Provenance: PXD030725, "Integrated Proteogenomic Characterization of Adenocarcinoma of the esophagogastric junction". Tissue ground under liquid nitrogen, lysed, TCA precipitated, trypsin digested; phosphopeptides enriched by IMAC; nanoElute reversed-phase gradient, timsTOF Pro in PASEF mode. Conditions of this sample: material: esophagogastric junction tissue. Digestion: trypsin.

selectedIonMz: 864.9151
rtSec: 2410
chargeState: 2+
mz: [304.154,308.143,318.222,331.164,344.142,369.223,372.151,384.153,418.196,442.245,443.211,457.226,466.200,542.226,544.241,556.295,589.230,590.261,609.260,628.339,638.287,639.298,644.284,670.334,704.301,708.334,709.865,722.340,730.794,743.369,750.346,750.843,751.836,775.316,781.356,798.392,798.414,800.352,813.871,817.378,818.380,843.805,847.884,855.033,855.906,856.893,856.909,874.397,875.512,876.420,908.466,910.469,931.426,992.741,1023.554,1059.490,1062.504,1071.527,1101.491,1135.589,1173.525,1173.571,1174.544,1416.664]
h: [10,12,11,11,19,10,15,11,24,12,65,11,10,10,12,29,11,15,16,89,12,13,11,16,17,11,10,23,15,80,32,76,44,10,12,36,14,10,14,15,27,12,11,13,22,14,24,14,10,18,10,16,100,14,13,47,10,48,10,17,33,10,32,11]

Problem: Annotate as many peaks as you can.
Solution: y2 +ER = 304.15, y3 +N = 418.20, y5 +PI = 628.34, y6 +D = 743.37, y7 +M = 874.40, y8 +G = 931.43, y9 +Q = 1059.49, y10 +N = 1173.53, y12(2+) +EI = 708.33, b4 = 443.21, b5 +I = 556.30, b6 +N = 670.33, b7 +Q = 798.39, b10 +GMD = 1101.49, b7-NH3 = 781.36, prec-H2O(2+) = 855.91, int VDE = 344.14, int VDEI = 457.23

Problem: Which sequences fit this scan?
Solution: VVDEINQGMDPINER (very strong)

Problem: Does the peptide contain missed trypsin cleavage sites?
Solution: No missed sites.

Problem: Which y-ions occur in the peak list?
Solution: y2, y3, y5, y6, y7, y8, y9, y10 and y12.

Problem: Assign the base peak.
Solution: The peak at m/z 931.426 is assigned to y8, which represents the last 8 residues (GMDPINER), charge 1+.